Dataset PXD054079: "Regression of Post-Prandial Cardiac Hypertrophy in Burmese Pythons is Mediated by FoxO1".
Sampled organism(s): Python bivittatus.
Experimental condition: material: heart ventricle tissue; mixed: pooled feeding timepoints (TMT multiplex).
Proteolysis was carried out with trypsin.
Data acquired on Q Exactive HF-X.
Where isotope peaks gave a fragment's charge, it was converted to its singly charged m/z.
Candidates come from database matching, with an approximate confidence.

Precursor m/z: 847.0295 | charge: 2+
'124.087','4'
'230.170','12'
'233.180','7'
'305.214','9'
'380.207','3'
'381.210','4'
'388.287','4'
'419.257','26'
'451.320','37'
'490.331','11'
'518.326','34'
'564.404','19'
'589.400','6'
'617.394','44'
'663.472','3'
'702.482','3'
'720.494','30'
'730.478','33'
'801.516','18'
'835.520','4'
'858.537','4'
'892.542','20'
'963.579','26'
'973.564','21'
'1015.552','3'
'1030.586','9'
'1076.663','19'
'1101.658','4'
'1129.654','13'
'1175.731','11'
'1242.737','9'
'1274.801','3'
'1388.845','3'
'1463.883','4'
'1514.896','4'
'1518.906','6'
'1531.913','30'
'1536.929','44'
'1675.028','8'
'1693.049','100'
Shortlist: {"[TMTpro]-NVVIAGDGVLK[TMTpro]": 0.99}
Mods: a TMTpro tag on the N-terminus and a TMTpro tag on K11 | Precursor error: +0.8 ppm | Intensity explained: 79% | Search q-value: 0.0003 | Protein match: Mitogen-activated protein kinase kinase kinase 20 (MAP3K20, A0A9F3W094) | Location: 138-148
Peak identities:
'124.087','4' = ?
'230.170','12' = ?
'233.180','7' = ?
'305.214','9' = whole tag
'380.207','3' = ?
'381.210','4' = ?
'388.287','4' = ?
'419.257','26' = b1
'451.320','37' = y1
'490.331','11' = a2
'518.326','34' = b2
'564.404','19' = y2
'589.400','6' = a3
'617.394','44' = b3
'663.472','3' = y3
'702.482','3' = y4-H2O
'720.494','30' = y4
'730.478','33' = b4
'801.516','18' = b5
'835.520','4' = y5
'858.537','4' = b6
'892.542','20' = y6
'963.579','26' = y7
'973.564','21' = b7
'1015.552','3' = ?
'1030.586','9' = b8
'1076.663','19' = y8
'1101.658','4' = a9
'1129.654','13' = b9
'1175.731','11' = y9
'1242.737','9' = b10
'1274.801','3' = y10
'1388.845','3' = ?
'1463.883','4' = ?
'1514.896','4' = ?
'1518.906','6' = ?
'1531.913','30' = ?
'1536.929','44' = ?
'1675.028','8' = ?
'1693.049','100' = prec